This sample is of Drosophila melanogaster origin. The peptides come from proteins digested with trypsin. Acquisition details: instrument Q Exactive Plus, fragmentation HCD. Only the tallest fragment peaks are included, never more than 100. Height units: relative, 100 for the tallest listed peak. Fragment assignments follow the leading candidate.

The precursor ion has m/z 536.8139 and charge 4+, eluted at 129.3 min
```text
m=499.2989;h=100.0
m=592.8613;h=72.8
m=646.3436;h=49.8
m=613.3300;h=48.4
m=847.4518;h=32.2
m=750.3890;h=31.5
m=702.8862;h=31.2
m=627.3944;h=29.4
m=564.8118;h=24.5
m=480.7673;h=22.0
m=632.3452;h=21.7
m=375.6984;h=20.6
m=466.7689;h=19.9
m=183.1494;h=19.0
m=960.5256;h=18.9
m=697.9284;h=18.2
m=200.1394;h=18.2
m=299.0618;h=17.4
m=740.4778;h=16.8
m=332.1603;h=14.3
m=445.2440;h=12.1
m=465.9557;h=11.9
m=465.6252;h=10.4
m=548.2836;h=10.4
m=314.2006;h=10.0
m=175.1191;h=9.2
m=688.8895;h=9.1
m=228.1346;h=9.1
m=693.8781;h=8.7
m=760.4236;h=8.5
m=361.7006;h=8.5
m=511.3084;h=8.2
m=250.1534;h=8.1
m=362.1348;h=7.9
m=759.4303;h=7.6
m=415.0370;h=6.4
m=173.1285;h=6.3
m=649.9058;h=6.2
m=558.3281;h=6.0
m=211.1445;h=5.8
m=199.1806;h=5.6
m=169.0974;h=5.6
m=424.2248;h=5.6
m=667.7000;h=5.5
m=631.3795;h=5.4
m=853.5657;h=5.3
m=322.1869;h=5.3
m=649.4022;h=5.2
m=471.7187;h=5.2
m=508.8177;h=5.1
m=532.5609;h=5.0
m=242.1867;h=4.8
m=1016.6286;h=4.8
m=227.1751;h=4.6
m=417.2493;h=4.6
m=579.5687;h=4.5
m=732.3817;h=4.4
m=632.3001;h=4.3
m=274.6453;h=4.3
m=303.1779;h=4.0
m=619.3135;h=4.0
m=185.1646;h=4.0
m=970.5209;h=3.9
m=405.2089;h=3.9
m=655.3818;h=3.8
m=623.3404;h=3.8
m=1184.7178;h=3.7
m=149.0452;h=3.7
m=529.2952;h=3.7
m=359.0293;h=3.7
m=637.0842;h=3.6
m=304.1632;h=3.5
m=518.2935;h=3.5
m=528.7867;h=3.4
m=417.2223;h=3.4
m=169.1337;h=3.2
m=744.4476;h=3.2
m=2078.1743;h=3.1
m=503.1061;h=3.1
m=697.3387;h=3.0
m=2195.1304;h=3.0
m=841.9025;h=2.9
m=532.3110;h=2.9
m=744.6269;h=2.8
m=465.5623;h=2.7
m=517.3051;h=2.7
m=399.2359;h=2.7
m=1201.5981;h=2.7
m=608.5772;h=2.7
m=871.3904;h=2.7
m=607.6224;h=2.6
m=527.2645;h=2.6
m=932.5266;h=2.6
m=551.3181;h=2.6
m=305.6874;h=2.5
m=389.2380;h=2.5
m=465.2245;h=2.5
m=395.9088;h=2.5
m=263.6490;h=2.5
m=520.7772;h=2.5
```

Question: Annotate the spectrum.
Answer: 175.1191 is y1 +R, 303.1779 is y2 +Q, 499.2989 is y4 +PV, 250.1534 is y4²⁺, 627.3944 is y5 +K, 314.2006 is y5²⁺, 740.4778 is y6 +I, 853.5657 is y7 +L, 1016.6286 is y8 +Y, 508.8177 is y8²⁺, 1184.7178 is y10 +PA, 592.8613 is y10²⁺, 649.4022 is y11²⁺ +L, 697.9284 is y12²⁺ +P, 465.6252 is y12³⁺, 511.3084 is y13³⁺ +H, 399.2359 is b3 +RLE, 613.3300 is b5 +VD, 750.3890 is b6 +H, 375.6984 is b6²⁺, 424.2248 is b7²⁺ +P, 960.5256 is b8 +L, 480.7673 is b8²⁺, 529.2952 is b9²⁺ +P, 564.8118 is b10²⁺ +A, 646.3436 is b11²⁺ +Y, 702.8862 is b12²⁺ +L, 759.4303 is b13²⁺ +I, 305.6874 is y5-NH3²⁺, 732.3817 is b6-H2O, 520.7772 is b9-NH3²⁺, 693.8781 is b12-H2O²⁺, 932.5266 is a8, 532.3110 is precursor-H2O⁴⁺, 532.5609 is precursor-NH3⁴⁺, 169.0974 is int PA, 183.1494 is int PL-CO, 199.1806 is int LI-CO, 211.1445 is int PL, 227.1751 is int LI, 242.1867 is int IK, 332.1603 is int PAY, 445.2440 is int LPAY, 558.3281 is int PAYLI, 655.3818 is int PLPAYL, 465.9557 is y12³⁺ 13C, 649.9058 is y11²⁺ 13C

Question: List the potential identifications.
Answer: RLEVDHPLPAYLIKPVQR 0.99
Likely also present: NLSELLTER [z=2] - 228.1346 is b2, 304.1632 is y2, 405.2089 is y3, 518.2935 is y4, 631.3795 is y5, 760.4236 is y6, 847.4518 is y7